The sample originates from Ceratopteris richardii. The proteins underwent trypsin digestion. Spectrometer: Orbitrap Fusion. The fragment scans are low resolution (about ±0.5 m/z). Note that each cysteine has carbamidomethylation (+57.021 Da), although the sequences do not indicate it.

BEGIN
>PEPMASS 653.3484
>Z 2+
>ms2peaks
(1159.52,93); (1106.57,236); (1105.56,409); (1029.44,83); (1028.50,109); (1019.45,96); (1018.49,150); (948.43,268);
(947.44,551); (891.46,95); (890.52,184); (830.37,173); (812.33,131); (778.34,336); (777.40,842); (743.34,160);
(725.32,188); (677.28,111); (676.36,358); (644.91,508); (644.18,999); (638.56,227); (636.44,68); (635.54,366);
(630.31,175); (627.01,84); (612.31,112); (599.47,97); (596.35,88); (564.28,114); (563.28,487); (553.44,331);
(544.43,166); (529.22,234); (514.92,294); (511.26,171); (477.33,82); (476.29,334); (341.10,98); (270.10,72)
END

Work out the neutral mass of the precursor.
Applying (m/z − 1.00728) × 2 yields 1304.682 Da.

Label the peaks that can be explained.
476.29 y4 | 563.28 y5 +S | 676.36 y6 +L | 777.40 y7 +T | 890.52 y8 +L | 947.44 y9 +G | 1018.49 y10 +A | 1105.56 y11 +S | 553.44 y11^2 | 529.22 b6 | 630.31 b7 +T | 743.34 b8 +L | 830.37 b9 +S | 1159.52 b12 +SIE | 544.43 y11-18^2 | 270.10 b3-18 | 341.10 b4-18 | 511.26 b6-18 | 612.31 b7-18 | 725.32 b8-18 | 812.33 b9-18 | 644.18 precursor-18^2 | 477.33 y4 isotope | 564.28 y5 isotope | 677.28 y6 isotope | 778.34 y7 isotope | 891.46 y8 isotope | 948.43 y9 isotope | 1019.45 y10 isotope | 1106.57 y11 isotope

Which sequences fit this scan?
AESAGLTLSSIEK
Probability: 0.99